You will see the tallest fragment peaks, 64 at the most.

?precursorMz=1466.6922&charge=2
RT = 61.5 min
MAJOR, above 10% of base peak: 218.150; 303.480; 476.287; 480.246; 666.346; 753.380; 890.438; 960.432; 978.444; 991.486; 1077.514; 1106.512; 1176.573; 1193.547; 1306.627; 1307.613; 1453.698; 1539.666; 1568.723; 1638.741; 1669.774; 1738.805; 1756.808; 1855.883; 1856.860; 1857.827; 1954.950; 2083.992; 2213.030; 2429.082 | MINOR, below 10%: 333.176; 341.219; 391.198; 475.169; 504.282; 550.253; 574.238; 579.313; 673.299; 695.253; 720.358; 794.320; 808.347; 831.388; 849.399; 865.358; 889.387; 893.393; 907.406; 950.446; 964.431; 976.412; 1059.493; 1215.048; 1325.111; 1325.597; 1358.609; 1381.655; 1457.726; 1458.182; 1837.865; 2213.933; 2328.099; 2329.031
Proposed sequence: GILGYTDEEVVSTDFLSDTHSSVFDAK
Conf.: almost certain, 99%
Mods: none | Formula: C129H194N30O48 | Error: +1.3 ppm | Bonds covered: 23 of 26 | Neutral mass: 2931.370 Da | Stretches of unproven order: G1-I2, T6-D7, A26-K27
Peak annotations: 218.150 [y2 +AK] | 333.176 [y3 +D] | 480.246 [y4 +F] | 579.313 [y5 +V] | 666.346 [y6 +S] | 753.380 [y7 +S] | 890.438 [y8 +H] | 991.486 [y9 +T] | 1106.512 [y10 +D] | 1193.547 [y11 +S] | 1306.627 [y12 +L] | 1453.698 [y13 +F] | 1568.723 [y14 +D] | 1669.774 [y15 +T] | 1756.808 [y16 +S] | 1855.883 [y17 +V] | 1954.950 [y18 +V] | 2083.992 [y19 +E] | 2213.030 [y20 +E] | 2429.082 [y22 +TD] | 1215.048 [y22(2+)] | 1325.111 [y24(2+) +GY] | 1381.655 [y25(2+) +L] | 341.219 [b4] | 504.282 [b5 +Y] | 720.358 [b7 +TD] | 849.399 [b8 +E] | 978.444 [b9 +E] | 1077.514 [b10 +V] | 1176.573 [b11 +V] | 1738.805 [y16-H2O] | 1837.865 [y17-H2O] | 831.388 [b8-H2O] | 960.432 [b9-H2O] | 1059.493 [b10-H2O] | 476.287 [a5] | 950.446 [a9] | 1458.182 [precursor-NH3(2+)] | 475.169 [internal-TDEE]

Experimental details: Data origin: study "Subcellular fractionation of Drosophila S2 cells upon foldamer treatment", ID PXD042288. The biological material was derived from Drosophila melanogaster. Sample conditions: material: cultured cells; medium: Schneider's Drosophila medium; time: 48 h. enzyme=trypsin. Mass spectrometer Q Exactive HF, fragmentation HCD.